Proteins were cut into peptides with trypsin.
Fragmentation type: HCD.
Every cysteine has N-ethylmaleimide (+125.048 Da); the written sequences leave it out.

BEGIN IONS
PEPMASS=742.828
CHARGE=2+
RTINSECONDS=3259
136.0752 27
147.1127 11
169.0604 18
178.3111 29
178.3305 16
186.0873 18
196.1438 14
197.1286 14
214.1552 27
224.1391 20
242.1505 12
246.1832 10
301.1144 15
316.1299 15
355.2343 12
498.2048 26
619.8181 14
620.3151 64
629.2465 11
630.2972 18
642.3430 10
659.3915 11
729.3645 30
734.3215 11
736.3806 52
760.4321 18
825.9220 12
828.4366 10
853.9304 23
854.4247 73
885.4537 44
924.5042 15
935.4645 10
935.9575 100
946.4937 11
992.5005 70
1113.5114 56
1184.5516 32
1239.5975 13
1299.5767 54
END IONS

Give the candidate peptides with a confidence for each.
#1 GQDACGVVTCGPK, very strong, 99%

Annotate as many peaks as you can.
147.1127	y1
169.0604	b2-NH3
186.0873	b2
301.1144	b3
630.2972	y5
729.3645	y6
734.3215	precursor-NH3++
828.4366	y7
885.4537	y8
1113.5114	y9
1184.5516	y10
1299.5767	y11